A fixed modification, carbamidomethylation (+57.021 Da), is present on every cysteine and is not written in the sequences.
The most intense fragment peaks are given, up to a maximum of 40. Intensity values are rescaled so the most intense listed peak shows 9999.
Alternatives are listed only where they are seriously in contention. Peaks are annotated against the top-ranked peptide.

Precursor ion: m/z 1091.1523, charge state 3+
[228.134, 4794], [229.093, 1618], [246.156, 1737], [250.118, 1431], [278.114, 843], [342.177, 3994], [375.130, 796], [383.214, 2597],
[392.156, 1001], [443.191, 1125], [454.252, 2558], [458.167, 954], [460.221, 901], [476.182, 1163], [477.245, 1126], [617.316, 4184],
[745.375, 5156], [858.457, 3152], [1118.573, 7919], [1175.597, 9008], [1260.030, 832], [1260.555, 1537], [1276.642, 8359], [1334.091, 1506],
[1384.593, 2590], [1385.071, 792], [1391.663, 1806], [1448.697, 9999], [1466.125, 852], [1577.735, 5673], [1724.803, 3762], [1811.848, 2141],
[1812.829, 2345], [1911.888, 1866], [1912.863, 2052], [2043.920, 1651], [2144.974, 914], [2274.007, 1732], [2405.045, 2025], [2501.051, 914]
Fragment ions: 228.134 (b2), 229.093 (internal-NN), 246.156 (y2), 250.118 (internal-NY-CO), 278.114 (internal-NY), 342.177 (b3), 375.130 (internal-NME), 383.214 (y3), 392.156 (internal-NNY), 454.252 (y4), 476.182 (internal-NMET), 617.316 (y5), 745.375 (y6), 858.457 (y7), 1118.573 (y9), 1175.597 (y10), 1276.642 (y11), 1391.663 (y12), 1448.697 (y13), 1577.735 (y14), 1724.803 (y15), 1811.848 (y16), 1912.863 (y17), 2043.920 (y18), 2144.974 (y19), 2274.007 (y20), 2405.045 (y21)
Putative peptide: INNYTFNMETMTSFEGDTGPYLQYAHAR - 0.99
Mods: none
Formula: C144H207N37O47S2
Calculated mass: 3270.4386 Da
Error: -1.1 ppm
Protein: arginine--tRNA ligase (SMACR_08028, A0A8S8ZRE2)
Protein's organism: Sordaria macrospora
Stretches of unproven order: I1-N2, Y4-N7, P20-Y21, A27-R28

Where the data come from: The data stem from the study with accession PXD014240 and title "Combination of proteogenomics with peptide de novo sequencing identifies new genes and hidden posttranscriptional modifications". The sample analysed here came from Sordaria macrospora. Sample details: strain: R19027 (wild type); genotype: wild type; genome: PRJNA391581; material: mycelium; time: 7 days; medium: BMM liquid medium; method: trypsin digestion, pH 8. The peptides come from proteins digested with trypsin.